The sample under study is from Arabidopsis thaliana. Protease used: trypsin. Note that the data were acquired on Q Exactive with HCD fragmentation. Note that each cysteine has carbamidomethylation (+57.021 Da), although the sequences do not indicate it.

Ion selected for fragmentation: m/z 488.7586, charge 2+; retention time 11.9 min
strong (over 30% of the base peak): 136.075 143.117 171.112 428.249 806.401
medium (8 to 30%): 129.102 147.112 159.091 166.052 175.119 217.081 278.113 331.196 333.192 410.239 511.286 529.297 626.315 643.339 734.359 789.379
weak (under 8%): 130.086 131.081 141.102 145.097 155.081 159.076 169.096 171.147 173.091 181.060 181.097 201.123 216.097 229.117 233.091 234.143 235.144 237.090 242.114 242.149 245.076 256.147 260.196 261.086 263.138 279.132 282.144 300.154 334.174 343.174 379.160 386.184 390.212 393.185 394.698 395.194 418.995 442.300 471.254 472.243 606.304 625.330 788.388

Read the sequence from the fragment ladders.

Precursor record: m/z 488.7586 | charge 2+ | neutral mass 975.503 Da.

y series from the C-terminal end, starting value H2O + H+ (19.018):
y1 147.112: +128.094 = K
y2 234.143: +87.031 = S
y3 331.196: +97.053 = P
y4 428.249: +97.053 = P
y5 529.297: +101.048 = T
y6 643.339: +114.042 = N
y7 806.401: +163.062 = Y
From the last y ion up to MH+: 170.11 = a mass that would fit A + V, or G + L/I

The b series is read from the N-terminus and starts from a proton (1.007):
b2 171.112: +170.105 = a mass that would fit A + V, or G + L/I
b3 334.174: +163.062 = Y

These singly charged ions give only part of the sequence: [170.105 Da]YNTPPSK.

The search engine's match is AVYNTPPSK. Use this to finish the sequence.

The gap of 170.105 is AV, calculated 170.106.
Peptide mass: 975.503 Da (calculated).

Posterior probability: 0.99
Peak labels:
- 147.112: y1+
- 234.143: y2+
- 331.196: y3+
- 428.249: y4+
- 529.297: y5+
- 643.339: y6+
- 806.401: y7+
- 171.112: b2+
- 334.174: b3+
- 129.102: y1-H2O+
- 130.086: y1-NH3+
- 410.239: y4-H2O+
- 511.286: y5-H2O+
- 256.147: y5-H2O++
- 625.330: y6-H2O+
- 626.315: y6-NH3+
- 788.388: y7-H2O+
- 789.379: y7-NH3+
- 394.698: y7-H2O++
- 395.194: y7-NH3++
- 143.117: a2+
- 216.097: internal NT
- 235.144: internal VY-CO
- 263.138: internal VY
- 278.113: internal YN
- 282.144: internal PPS
- 379.160: internal YNT
- 136.075: immonium Y